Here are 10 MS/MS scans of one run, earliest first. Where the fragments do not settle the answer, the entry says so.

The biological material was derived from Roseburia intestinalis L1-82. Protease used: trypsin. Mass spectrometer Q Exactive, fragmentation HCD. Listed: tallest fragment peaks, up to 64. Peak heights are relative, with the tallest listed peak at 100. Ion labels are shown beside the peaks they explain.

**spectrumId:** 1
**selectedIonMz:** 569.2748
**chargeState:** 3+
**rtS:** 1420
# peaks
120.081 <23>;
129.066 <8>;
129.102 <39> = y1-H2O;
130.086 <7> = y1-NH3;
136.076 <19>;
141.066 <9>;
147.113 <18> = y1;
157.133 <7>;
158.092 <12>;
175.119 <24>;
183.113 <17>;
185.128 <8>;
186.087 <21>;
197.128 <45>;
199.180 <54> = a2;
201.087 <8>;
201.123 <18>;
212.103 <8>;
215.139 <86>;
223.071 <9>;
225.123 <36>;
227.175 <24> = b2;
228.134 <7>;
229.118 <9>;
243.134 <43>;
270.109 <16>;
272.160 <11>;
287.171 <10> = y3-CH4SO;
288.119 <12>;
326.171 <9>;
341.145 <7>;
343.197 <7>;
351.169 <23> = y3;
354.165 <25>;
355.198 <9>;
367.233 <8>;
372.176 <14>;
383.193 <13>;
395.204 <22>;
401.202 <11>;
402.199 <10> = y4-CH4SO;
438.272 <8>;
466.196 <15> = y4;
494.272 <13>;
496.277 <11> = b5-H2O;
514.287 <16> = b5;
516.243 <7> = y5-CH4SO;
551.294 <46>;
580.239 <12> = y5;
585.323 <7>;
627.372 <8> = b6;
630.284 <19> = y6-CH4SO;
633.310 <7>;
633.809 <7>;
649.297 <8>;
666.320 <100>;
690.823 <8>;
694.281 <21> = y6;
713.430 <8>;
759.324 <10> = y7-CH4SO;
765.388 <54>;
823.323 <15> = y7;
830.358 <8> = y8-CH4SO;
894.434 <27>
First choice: LLESAIANAENNN[Deamidated]GM[Oxidation]K
Certainty: 98%
Mass error: +2.2 ppm
Bond coverage: 9 of 15
Measured neutral mass: 1704.803 Da

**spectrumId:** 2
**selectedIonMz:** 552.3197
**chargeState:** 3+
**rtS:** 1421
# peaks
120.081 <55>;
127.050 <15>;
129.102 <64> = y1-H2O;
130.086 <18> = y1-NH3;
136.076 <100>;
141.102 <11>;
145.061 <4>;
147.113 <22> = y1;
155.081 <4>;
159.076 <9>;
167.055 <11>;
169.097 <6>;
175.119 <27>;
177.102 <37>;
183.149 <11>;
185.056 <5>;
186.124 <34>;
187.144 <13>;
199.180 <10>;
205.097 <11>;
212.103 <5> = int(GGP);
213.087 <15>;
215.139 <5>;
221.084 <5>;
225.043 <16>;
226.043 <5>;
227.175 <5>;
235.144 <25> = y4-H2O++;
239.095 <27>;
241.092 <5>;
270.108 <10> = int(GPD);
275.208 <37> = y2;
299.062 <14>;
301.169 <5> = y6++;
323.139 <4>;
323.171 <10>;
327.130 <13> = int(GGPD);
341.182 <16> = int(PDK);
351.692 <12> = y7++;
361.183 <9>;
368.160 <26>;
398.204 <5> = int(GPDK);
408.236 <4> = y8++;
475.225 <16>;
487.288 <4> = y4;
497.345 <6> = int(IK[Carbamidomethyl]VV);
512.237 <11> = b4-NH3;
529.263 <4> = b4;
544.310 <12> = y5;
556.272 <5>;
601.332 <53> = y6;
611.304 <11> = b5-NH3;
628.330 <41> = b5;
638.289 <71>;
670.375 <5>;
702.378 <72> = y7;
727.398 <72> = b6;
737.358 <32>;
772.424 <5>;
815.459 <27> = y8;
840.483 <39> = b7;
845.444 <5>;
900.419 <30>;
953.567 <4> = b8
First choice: DDIK[Carbamidomethyl]VVILTGGPDKK
Certainty: 45%
Competing matches: [Carbamidomethyl]-DDIKVVILTGGPDKK 20%; something unlisted 35%
These differ only in where the modification sits.
Measured neutral mass: 1653.937 Da

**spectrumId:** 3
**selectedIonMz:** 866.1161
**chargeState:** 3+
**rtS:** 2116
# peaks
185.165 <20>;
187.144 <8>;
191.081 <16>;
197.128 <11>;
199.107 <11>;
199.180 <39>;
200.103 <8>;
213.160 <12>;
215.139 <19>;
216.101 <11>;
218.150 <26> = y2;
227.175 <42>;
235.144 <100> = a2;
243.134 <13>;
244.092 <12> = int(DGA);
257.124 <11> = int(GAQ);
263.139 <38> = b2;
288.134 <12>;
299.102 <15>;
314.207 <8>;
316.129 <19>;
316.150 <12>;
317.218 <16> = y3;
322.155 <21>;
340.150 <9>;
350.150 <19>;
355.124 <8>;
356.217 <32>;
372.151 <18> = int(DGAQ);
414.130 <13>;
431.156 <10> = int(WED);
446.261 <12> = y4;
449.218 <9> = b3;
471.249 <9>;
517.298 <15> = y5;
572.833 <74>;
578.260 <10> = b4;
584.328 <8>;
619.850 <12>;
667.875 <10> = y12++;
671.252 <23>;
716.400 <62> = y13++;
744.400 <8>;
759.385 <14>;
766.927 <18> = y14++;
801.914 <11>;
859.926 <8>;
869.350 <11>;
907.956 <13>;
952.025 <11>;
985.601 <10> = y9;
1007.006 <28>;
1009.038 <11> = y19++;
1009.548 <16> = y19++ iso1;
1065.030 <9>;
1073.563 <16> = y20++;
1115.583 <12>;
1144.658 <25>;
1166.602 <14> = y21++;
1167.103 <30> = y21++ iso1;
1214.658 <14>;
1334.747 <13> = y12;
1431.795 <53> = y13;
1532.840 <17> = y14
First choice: VYWEDGAQITPPHDKNILAEVAK at M+2
Certainty: 99%
Bond coverage: 11 of 22
Measured neutral mass: 2595.326 Da (M+2 peak)

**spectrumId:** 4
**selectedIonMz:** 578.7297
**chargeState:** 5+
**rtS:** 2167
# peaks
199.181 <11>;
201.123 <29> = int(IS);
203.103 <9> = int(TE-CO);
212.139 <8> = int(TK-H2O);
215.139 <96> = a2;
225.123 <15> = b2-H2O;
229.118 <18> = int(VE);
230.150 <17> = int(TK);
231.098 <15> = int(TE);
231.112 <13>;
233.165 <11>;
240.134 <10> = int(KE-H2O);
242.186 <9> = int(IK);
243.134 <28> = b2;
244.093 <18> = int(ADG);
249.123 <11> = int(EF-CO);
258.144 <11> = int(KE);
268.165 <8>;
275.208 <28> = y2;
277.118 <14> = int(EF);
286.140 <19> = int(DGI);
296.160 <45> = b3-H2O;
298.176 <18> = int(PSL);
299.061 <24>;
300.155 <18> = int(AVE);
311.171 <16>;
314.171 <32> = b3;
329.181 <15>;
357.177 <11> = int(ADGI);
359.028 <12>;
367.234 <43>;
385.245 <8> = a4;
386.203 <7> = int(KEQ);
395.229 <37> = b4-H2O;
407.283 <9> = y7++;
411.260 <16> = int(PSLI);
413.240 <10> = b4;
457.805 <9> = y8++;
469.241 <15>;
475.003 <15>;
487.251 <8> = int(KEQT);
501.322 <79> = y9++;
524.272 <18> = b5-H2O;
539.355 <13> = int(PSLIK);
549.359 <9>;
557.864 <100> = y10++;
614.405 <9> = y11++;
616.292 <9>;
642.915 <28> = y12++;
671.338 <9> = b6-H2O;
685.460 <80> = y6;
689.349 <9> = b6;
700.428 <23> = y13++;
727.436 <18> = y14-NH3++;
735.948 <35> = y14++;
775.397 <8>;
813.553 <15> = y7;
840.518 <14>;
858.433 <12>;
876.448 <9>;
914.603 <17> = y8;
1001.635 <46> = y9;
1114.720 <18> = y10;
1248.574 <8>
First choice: EIAVEFIKEQTEADGIISTKPSLIKK at M+2
Certainty: 98%
Bond coverage: 14 of 25
Measured neutral mass: 2888.612 Da (M+2 peak)

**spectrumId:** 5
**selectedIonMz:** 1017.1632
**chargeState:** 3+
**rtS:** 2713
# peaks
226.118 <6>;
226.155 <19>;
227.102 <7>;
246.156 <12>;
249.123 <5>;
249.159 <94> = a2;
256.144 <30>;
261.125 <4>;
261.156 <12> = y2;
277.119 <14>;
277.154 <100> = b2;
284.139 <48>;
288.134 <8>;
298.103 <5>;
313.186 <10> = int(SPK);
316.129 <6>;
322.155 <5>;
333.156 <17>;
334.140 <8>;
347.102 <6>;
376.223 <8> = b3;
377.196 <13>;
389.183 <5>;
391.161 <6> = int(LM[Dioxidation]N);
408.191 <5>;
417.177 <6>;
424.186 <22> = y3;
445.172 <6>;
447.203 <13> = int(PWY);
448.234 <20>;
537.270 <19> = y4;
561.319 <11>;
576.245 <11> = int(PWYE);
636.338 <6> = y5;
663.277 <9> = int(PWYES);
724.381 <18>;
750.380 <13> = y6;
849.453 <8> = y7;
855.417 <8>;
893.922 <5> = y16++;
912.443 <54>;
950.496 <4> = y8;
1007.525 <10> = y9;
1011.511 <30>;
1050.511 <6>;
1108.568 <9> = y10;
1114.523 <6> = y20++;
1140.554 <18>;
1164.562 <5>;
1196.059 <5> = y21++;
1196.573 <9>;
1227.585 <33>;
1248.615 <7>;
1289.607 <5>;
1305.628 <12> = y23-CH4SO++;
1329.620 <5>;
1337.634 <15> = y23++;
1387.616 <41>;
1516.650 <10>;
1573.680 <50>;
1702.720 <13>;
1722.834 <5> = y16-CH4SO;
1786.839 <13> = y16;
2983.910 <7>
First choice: LYVPWYESPKPEFTGM[Oxidation]TGTVNVLM[Dioxidation]NK
Certainty: 90%
Mass error: +2.1 ppm
Bond coverage: 14 of 25
Measured neutral mass: 3048.468 Da

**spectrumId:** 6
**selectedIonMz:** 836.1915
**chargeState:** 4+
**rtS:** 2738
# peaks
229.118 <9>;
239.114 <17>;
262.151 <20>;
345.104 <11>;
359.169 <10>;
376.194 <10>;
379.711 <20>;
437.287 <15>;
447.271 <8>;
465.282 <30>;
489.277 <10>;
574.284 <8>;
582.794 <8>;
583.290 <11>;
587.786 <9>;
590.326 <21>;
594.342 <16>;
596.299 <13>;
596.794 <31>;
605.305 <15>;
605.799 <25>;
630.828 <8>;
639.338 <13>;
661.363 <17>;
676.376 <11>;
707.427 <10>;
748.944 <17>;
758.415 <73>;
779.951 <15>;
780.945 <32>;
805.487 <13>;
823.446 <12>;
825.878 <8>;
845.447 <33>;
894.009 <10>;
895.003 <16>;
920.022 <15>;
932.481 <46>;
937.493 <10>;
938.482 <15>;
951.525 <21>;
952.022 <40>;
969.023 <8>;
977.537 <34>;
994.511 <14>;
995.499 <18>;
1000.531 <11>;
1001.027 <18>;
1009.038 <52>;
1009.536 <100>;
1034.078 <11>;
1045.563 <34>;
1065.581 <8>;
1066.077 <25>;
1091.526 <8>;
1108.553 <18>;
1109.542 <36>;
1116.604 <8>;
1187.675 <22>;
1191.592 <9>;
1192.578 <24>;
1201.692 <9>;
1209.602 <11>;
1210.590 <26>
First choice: none found
Measured neutral mass: 3340.737 Da

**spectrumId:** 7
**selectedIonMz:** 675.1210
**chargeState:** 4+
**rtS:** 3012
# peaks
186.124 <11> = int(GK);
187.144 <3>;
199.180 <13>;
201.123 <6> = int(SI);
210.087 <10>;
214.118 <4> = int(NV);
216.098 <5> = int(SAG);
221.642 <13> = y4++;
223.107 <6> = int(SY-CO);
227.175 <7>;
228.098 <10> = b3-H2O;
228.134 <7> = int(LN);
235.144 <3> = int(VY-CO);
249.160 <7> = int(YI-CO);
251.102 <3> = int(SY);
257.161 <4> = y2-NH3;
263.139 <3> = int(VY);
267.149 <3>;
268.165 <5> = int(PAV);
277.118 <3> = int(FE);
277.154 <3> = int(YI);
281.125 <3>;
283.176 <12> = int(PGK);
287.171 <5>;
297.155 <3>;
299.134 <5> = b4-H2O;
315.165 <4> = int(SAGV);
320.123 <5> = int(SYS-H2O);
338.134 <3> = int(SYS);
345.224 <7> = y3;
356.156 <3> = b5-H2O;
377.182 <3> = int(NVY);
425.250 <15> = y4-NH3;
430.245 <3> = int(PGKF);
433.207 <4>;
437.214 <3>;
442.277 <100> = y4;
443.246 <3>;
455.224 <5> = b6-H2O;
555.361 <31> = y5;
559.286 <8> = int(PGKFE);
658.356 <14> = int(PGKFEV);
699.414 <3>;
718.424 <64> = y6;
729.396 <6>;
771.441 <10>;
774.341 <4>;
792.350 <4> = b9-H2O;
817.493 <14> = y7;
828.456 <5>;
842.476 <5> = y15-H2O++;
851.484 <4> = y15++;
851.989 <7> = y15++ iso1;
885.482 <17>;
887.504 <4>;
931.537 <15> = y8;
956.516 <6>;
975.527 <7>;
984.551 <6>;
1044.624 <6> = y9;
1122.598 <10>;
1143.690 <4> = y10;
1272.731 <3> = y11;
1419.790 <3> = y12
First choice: GTSAGVSYSIAPGKFEVLNVYIPAVR at M+2
Certainty: 90%
Bond coverage: 11 of 25
Measured neutral mass: 2696.455 Da (M+2 peak)

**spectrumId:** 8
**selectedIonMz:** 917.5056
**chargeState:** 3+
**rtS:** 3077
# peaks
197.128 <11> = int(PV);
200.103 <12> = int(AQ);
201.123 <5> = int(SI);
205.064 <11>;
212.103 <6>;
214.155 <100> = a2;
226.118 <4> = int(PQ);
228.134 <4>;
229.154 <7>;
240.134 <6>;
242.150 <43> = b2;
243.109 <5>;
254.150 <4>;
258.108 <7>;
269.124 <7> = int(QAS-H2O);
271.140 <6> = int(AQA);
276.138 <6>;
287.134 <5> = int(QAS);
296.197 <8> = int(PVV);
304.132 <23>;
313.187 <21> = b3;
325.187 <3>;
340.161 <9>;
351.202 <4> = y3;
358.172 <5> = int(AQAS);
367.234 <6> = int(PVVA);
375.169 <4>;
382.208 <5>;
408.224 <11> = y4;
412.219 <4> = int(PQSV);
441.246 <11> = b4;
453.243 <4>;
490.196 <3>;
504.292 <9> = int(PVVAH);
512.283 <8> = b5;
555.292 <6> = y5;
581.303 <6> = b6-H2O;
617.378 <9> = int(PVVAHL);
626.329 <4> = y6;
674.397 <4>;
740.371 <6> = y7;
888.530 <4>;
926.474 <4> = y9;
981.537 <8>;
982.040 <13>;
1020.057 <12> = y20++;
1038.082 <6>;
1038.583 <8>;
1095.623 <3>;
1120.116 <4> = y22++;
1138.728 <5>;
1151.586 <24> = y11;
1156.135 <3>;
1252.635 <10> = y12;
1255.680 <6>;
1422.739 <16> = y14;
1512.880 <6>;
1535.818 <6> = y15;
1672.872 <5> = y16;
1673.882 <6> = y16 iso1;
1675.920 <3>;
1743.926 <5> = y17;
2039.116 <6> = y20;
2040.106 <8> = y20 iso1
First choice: [Carbamidomethyl]-AIAQASIPVVAHLGLTPQSVNAFGGFK
Certainty: 75%
Competing matches: something unlisted 25%
Measured neutral mass: 2749.495 Da

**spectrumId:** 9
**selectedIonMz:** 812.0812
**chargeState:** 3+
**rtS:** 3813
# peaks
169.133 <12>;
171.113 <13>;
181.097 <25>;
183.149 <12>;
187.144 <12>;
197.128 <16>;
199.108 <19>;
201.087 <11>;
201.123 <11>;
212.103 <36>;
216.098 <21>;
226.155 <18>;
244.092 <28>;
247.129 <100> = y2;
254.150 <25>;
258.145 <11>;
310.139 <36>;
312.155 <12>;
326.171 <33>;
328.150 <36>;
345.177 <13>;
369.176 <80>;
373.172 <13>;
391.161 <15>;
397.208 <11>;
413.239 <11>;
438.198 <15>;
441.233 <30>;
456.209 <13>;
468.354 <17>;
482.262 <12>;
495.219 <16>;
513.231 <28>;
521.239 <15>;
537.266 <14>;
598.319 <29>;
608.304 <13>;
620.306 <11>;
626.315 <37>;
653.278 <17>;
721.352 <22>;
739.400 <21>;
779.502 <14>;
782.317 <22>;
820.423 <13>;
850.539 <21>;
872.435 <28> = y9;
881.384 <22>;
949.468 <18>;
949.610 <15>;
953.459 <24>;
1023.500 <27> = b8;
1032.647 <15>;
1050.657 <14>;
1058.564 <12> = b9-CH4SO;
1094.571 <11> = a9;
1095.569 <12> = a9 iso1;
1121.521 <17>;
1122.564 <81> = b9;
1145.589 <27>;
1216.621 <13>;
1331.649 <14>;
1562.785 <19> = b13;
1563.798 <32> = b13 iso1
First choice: KIPM[Oxidation]FNFEVPTELPGVDSGILD
Certainty: 60%
Competing matches: something unlisted 40%
Measured neutral mass: 2433.222 Da

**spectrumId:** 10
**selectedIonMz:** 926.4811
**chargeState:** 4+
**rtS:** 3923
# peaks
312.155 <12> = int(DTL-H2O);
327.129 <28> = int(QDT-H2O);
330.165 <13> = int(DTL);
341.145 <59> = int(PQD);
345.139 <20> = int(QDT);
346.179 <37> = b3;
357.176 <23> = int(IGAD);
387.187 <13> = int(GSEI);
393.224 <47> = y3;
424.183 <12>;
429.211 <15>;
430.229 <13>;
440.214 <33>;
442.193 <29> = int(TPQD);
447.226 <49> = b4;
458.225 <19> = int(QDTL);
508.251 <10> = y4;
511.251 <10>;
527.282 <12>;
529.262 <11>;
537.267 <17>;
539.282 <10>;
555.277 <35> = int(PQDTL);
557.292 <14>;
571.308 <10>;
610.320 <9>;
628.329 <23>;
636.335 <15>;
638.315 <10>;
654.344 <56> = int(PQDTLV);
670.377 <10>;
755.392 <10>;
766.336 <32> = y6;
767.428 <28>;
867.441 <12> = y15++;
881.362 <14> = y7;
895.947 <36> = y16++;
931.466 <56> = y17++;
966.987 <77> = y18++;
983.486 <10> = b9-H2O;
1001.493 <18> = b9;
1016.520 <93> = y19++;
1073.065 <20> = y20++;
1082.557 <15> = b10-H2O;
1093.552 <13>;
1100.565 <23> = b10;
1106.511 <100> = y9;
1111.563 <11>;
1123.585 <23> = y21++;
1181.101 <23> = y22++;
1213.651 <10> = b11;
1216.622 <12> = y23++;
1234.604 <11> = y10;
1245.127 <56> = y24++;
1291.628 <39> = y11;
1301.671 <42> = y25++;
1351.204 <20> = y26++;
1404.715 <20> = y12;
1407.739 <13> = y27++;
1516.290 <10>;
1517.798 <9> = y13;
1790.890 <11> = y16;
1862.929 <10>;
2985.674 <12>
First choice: TLMTPQDTLVIGADTIVAAGSEILGKPKDEEDAFR at M+1
Certainty: 99%
Bond coverage: 24 of 34
Measured neutral mass: 3701.895 Da (M+1 peak)